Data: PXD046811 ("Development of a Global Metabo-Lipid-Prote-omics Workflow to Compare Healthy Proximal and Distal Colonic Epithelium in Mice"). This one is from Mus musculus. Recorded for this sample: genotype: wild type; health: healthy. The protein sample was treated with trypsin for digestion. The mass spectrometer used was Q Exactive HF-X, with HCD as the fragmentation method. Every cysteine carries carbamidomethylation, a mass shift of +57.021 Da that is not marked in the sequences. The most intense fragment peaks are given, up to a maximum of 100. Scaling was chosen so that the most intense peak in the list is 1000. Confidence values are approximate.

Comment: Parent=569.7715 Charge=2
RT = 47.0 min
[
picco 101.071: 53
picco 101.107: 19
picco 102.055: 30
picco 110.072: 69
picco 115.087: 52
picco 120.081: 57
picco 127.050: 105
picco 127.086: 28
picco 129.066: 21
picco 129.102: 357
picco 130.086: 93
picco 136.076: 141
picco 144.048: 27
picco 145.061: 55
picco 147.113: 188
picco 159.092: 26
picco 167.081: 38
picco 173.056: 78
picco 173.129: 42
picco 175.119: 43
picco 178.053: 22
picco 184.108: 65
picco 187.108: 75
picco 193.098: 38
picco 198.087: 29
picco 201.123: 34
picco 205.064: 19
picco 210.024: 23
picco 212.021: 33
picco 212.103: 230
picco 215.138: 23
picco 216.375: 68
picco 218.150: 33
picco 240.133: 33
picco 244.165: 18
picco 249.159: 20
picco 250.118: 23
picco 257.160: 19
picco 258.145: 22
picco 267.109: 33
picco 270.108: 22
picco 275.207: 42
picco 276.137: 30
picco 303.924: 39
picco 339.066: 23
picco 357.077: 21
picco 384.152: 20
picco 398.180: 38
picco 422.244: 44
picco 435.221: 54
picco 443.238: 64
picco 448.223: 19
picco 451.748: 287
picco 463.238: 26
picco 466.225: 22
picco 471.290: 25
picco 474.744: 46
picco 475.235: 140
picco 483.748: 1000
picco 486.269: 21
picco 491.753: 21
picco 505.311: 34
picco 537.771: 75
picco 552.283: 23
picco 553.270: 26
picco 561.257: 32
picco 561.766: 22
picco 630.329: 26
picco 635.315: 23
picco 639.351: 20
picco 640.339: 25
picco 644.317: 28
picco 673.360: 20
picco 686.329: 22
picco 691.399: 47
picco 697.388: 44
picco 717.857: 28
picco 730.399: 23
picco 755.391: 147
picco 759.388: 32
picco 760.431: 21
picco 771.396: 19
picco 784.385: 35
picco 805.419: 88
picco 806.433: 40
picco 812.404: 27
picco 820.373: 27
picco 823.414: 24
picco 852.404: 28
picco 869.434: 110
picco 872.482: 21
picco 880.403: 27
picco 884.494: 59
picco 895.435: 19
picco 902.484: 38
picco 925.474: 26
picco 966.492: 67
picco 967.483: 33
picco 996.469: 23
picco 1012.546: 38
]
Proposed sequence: GDPNWFM[Oxidation]KK
Certainty: very strong, 99%
Also possible: none
Modified residues: oxidation on M7
Monoisotopic mass: 1137.5277 Da
Precursor mass error: +0.6 ppm
Matched intensity: 53%
Protein: Transgelin (Tagln, P37804)
Location: 147-155
Protein's organism: Mus musculus
Measured neutral mass: 1137.528 Da
Order not fixed by the main ion series: G1-D2, W5-F6
Annotated peaks:
y(1) +K: 147.113
y(2) +K: 275.207
y(3) +M[Oxidation]: 422.244
y(5) +WF: 755.391
y(6) +N: 869.434
y(6)++: 435.221
y(7) +P: 966.492
y(7)++: 483.748
b(2) +GD: 173.056
b(3) +P: 270.108
b(4) +N: 384.152
y(1)-H2O: 129.102
y(1)-NH3: 130.086
y(4)-CH4SO: 505.311
y(4)-NH3: 552.283
y(6)-NH3: 852.404
y(7)-CH4SO: 902.484
y(7)-CH4SO++: 451.748
y(7)-NH3++: 475.235
a(2): 145.061
precursor-CH4SO++: 537.771
precursor-NH3++: 561.257
int(PNW): 398.180
imm(K): 101.107
imm(F): 120.081
imm(W): 159.092